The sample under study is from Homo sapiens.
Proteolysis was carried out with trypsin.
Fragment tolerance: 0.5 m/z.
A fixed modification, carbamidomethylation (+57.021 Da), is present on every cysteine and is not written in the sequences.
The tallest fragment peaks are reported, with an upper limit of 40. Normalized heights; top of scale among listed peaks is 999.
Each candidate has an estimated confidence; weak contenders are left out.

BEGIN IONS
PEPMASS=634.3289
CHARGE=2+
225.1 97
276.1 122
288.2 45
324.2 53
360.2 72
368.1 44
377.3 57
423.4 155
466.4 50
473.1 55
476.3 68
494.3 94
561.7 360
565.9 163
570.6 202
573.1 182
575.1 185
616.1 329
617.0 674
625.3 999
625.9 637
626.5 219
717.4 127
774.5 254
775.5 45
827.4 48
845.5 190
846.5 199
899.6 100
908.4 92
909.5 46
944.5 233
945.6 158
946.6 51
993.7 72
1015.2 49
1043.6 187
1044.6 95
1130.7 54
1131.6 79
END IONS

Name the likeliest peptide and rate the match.
HSVVAGGGGGEGRK (very strong)

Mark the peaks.
225.1 [b2+], 324.2 [b3+], 360.2 [y3+], 423.4 [b4+ or y10++], 466.4 [a5+], 473.1 [y11++], 476.3 [b5-H2O+], 494.3 [b5+], 561.7 [b13++], 565.9 [y13++], 625.3 [parent-H2O++], 717.4 [y8+], 774.5 [y9+], 775.5 [y9+ isotope], 827.4 [y10-H2O+], 845.5 [y10+], 908.4 [b11+], 909.5 [b11+ isotope], 944.5 [y11+], 945.6 [y11+ isotope], 1043.6 [y12+], 1044.6 [y12+ isotope], 1130.7 [y13+]

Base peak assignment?
m/z: 625.3 | Ion: parent-H2O++ | Description: the whole peptide after loss of water

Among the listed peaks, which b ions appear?
b2, b3, b5, b11 and b13.

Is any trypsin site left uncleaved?
The enzyme failed to cut after R13, giving a count of 1.

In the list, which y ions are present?
y3, y8, y9, y10, y11, y12 and y13.